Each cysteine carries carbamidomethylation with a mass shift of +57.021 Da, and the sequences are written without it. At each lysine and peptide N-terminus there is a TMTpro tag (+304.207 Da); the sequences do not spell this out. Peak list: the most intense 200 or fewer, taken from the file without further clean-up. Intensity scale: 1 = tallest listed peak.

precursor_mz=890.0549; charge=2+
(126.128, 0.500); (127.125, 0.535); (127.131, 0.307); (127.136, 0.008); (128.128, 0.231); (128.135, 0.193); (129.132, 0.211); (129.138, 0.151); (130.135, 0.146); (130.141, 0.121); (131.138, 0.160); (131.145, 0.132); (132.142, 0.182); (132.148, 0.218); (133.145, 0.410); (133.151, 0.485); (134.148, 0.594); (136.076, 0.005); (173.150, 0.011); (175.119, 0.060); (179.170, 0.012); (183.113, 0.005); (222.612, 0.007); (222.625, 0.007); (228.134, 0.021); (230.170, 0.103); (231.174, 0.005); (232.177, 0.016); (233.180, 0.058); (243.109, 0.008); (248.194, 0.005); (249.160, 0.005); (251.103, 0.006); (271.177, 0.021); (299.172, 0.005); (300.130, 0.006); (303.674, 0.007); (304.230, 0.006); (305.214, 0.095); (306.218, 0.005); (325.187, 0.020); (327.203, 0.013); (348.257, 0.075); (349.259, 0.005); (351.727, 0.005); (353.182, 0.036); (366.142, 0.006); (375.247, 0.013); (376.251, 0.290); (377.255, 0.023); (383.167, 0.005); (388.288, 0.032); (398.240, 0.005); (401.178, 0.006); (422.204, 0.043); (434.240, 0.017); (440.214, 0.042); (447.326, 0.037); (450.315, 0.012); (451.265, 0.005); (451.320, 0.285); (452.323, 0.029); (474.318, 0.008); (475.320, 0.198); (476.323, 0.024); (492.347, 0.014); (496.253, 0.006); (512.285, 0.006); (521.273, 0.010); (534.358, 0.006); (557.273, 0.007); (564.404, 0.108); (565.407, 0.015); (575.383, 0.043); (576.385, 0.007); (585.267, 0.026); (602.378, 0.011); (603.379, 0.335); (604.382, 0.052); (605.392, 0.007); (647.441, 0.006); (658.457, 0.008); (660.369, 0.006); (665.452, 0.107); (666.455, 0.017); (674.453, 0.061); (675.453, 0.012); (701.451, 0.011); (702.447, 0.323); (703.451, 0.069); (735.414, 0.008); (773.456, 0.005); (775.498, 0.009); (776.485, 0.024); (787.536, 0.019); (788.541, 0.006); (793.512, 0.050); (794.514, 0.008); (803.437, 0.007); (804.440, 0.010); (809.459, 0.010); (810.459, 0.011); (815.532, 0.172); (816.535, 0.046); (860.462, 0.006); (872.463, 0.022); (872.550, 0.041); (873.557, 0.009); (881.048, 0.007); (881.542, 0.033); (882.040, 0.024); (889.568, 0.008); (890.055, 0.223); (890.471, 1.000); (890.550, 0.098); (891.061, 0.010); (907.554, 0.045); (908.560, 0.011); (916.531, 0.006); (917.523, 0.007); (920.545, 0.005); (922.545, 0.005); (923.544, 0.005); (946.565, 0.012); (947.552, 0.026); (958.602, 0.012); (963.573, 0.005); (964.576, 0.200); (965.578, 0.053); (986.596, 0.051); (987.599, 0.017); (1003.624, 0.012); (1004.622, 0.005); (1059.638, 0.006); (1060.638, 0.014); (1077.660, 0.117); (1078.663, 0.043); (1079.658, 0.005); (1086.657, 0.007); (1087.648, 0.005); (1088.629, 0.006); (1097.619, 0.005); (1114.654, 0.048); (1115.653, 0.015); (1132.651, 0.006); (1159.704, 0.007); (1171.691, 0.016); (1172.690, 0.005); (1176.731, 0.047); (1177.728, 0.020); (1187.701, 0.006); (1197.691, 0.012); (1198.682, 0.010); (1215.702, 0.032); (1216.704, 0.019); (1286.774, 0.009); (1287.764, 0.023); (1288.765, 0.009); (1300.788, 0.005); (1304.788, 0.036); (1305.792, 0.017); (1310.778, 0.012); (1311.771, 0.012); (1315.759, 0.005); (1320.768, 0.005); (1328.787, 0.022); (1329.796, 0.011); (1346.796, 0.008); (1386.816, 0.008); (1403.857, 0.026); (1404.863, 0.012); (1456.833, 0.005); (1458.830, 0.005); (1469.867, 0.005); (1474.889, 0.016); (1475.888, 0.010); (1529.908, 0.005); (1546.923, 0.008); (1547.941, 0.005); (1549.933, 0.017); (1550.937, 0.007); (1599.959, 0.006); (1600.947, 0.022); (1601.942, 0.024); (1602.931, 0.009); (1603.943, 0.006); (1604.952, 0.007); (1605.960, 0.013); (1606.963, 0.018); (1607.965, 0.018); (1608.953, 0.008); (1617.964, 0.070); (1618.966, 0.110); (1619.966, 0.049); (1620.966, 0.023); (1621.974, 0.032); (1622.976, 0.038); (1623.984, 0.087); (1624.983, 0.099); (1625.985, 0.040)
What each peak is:
  126.128 tag reporter
  127.125 tag reporter
  127.131 tag reporter
  127.136 tag reporter
  128.128 tag reporter
  128.135 tag reporter
  129.132 tag reporter
  129.138 tag reporter
  130.135 tag reporter
  130.141 tag reporter
  131.138 tag reporter
  131.145 tag reporter
  132.142 tag reporter
  132.148 tag reporter
  133.145 tag reporter
  133.151 tag reporter
  134.148 tag reporter
  228.134 VQ internal
  243.109 NQ internal
  300.130 GNQ internal
  305.214 whole tag
  306.218 whole tag 13C
  327.203 VQV internal
  348.257 a1
  349.259 a1 13C
  376.251 b1
  377.255 b1 13C
  398.240 QVIG internal
  401.178 GNQT internal
  447.326 a2
  451.320 y1
  452.323 y1 13C
  475.320 b2
  476.323 b2 13C
  564.404 y2
  565.407 y2 13C
  575.383 a3
  576.385 a3 13C
  603.379 b3
  604.382 b3 13C
  647.441 y3-H2O
  665.452 y3
  666.455 y3 13C
  674.453 a4
  675.453 a4 13C
  702.447 b4
  703.451 b4 13C
  775.498 y4-H2O
  776.485 y4-NH3
  787.536 a5
  788.541 a5 13C
  793.512 y4
  794.514 y4 13C
  815.532 b5
  816.535 b5 13C
  872.550 b6
  873.557 b6 13C
  881.048 precursor-H2O^2
  881.542 precursor-NH3^2
  882.040 precursor-NH3^2 13C
  890.055 precursor^2
  890.550 precursor^2 13C
  907.554 y5
  908.560 y5 13C
  946.565 y6-H2O
  947.552 y6-NH3
  958.602 a7
  964.576 y6
  965.578 y6 13C
  986.596 b7
  987.599 b7 13C
  1060.638 y7-NH3
  1077.660 y7
  1078.663 y7 13C
  1079.658 y7 13C2
  1086.657 a8
  1097.619 b8-NH3
  1114.654 b8
  1115.653 b8 13C
  1159.704 y8-NH3
  1176.731 y8
  1177.728 y8 13C
  1187.701 a9
  1197.691 b9-H2O
  1215.702 b9
  1216.704 b9 13C
  1286.774 y9-H2O
  1287.764 y9-NH3
  1288.765 y9-NH3 13C
  1300.788 a10
  1304.788 y9
  1305.792 y9 13C
  1310.778 b10-H2O
  1311.771 b10-NH3
  1328.787 b10
  1329.796 b10 13C
  1403.857 y10
  1404.863 y10 13C
Proposed peptide: AVQVIGNQTLK
Confidence: very strong, 99%
Other contenders: none
Modifications: only the fixed ones | Molecular formula: C67[13C]14H141N17[15N]4O22 | Calculated monoisotopic mass: 1778.0911 Da | Matched intensity: 76% | Backbone bonds with an ion: 10 of 10 | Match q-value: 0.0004 | Protein match: Terminal uridylyltransferase 4 (TUT4, Q5TAX3) | Taxon: Homo sapiens | Observed mass: 1778.095 Da | Residues the ladder does not order: none

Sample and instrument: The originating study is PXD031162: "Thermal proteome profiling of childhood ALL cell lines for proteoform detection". Sample source (organism): Homo sapiens. The sample: material: cells; health: childhood B cell precursor acute lymphoblastic leukemia; extract: soluble protein after heat treatment; fraction: 56. Enzymatic digestion was performed using trypsin. Instrument: Q Exactive HF; fragmentation: HCD.